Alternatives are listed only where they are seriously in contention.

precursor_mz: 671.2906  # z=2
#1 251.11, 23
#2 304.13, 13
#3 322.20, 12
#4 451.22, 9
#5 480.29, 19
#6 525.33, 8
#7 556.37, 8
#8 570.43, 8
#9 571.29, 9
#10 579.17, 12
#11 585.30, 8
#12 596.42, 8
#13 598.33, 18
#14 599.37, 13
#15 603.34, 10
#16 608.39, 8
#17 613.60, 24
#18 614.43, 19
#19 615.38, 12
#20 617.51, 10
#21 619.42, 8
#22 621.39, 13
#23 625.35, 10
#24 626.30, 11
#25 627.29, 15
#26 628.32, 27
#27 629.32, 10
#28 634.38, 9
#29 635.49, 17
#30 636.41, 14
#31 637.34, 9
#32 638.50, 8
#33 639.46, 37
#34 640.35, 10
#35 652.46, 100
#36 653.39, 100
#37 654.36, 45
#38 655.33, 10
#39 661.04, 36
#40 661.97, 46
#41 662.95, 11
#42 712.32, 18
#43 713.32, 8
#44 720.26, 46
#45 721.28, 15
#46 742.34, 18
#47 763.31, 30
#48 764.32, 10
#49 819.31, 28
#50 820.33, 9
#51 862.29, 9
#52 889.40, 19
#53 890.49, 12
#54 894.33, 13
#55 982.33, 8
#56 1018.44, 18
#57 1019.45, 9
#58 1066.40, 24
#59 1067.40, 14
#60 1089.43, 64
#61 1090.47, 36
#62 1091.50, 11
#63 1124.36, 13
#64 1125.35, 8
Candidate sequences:
- M[Oxidation]KGDMPADFDAK, fairly high
Calculated mass: 1340.5741 Da; Precursor error: -5.5 ppm; Intensity explained: 16%; Bond coverage: 5 of 11; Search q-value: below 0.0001; Observed mass: 1340.567 Da; Order not fixed by the main ion series: M1-K2, G3-D4, P6-D8, F9-D10, A11-K12
Annotated peaks: y4 = 480.29, b5 = 579.17, p-H2O++ = 661.97, y7 = 763.31, y7 13C = 764.32, b8 = 862.29, y8 = 894.33, y10 = 1066.40, y10 13C = 1067.40, b10 = 1124.36, b10 13C = 1125.35

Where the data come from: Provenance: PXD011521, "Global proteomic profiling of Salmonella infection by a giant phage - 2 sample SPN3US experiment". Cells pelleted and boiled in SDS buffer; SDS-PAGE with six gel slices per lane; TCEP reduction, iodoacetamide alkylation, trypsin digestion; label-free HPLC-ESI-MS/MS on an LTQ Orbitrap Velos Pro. The digestion used trypsin. The peptides were measured on LTQ Orbitrap Velos. Fragment masses are of low resolution, good to about 0.5 m/z.